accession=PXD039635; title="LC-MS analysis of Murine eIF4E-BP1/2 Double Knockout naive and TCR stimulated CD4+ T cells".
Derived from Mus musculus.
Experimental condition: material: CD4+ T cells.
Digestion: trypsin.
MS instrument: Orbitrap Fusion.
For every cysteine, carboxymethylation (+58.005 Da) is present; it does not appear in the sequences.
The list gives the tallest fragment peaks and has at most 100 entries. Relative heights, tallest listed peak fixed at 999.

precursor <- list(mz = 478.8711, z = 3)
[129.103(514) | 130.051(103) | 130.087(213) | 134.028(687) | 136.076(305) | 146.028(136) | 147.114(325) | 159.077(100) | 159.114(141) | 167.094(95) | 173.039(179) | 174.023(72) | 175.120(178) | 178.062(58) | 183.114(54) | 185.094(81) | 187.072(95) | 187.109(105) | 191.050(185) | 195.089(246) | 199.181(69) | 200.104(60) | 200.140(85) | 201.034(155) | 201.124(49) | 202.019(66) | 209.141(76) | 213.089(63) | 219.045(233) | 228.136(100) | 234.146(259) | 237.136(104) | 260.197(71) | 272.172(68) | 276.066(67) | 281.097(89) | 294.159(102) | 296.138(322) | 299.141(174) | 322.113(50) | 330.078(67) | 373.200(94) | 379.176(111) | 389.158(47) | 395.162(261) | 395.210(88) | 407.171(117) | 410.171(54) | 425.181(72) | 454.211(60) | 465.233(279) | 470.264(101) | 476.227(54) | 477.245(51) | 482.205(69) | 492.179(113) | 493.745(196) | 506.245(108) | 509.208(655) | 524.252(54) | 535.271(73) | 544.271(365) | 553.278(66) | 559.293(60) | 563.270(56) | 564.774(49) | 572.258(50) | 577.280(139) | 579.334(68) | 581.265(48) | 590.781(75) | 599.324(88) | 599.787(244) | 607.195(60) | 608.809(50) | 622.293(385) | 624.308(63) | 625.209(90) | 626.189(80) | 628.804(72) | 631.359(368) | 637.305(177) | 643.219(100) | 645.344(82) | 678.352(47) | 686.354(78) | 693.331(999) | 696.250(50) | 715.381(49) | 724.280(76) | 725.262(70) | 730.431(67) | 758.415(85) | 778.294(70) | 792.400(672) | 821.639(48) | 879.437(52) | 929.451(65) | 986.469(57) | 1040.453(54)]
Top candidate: CGETGHVAINCSK [secure]
Modified residues: only the fixed ones; Formula: C56H91N17O23S2; Calculated mass: 1433.5915 Da; Matched intensity: 65%; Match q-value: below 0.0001; Source protein: CCHC-type zinc finger nucleic acid binding protein (Cnbp, P53996); Observed mass: 1433.591 Da; Residues whose order the peaks leave open: none
Fragment annotation: y6+ 693.331 | a1+ 134.028 | y7+ 792.400 | y4+ 509.208 | y1-H2O+ 129.103 | y5+ 622.293 | y10++ 544.271 | y1+ 147.114 | TGH internal 296.138 | y8++ 465.233 | y3+ 395.162 | y2+ 234.146 | GH internal 195.089 | y11-H2O++ 599.787 | b2+ 219.045 | y1-NH3+ 130.087 | y9++ 493.745 | a2+ 191.050 | y12++ 637.305 | b2-H2O+ 201.034 | b8++ 407.171 | y4-NH3+ 492.179 | HV internal 237.136 | GHV internal 294.159 | IN internal 228.136 | b6+ 643.219 | TG internal 159.077 | GH-CO internal 167.094 | GE internal 187.072 | b6-H2O+ 625.209 | TGHV internal 395.210 | IN-CO internal 200.140 | HV-CO internal 209.141 | b7-H2O+ 724.280 | y10-H2O++ 535.271 | ETGH internal 425.181 | NC internal 276.066 | b3-H2O+ 330.078 | y8+ 929.451 | y9+ 986.469 | b10+ 1040.453 | b6++ 322.113